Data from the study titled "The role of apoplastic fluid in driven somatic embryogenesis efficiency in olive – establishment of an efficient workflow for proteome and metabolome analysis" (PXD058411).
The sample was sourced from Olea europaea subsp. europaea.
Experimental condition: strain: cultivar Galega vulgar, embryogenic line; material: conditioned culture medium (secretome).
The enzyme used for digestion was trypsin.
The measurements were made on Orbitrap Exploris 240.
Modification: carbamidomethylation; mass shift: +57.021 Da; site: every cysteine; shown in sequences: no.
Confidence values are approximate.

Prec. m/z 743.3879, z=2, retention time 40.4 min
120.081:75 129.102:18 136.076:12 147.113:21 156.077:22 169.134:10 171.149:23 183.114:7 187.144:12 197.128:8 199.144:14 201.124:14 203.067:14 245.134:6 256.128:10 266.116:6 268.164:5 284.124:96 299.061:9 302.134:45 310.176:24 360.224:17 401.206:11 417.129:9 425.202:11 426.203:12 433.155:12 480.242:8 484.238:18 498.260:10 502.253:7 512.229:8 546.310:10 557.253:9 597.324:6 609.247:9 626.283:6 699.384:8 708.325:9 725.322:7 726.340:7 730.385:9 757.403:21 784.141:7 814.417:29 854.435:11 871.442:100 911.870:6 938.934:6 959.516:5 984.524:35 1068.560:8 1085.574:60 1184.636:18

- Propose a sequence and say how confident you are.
  DSVVTLGGPNWNVK - 0.99

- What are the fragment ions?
  147.113 is y1 | 360.224 is y3 | 546.310 is y4 | 757.403 is y6 | 814.417 is y7 | 871.442 is y8 | 984.524 is y9 | 1085.574 is y10 | 1184.636 is y11 | 203.067 is b2 | 302.134 is b3 | 401.206 is b4 | 502.253 is b5 | 129.102 is y1-H2O | 1068.560 is y10-NH3 | 284.124 is b3-H2O | 484.238 is b5-H2O | 597.324 is b6-H2O | 171.149 is internal VV-CO | 183.114 is internal VT-H2O | 199.144 is internal VV | 201.124 is internal VT | 512.229 is internal PNWN

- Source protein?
  Peroxidase (OLEA9_A064890, A0A8S0PTA3), residues 129 to 142.

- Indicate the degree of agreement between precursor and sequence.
  Calculated m/z 743.3884 implies an error of -0.7 ppm.

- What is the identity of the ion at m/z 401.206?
  The peak at m/z 401.206 belongs to b4, i.e. the first 4 residues (DSVV), charge 1+.

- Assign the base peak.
  Identity of m/z 871.442: y8 - the last 8 residues (GGPNWNVK), charge 1+.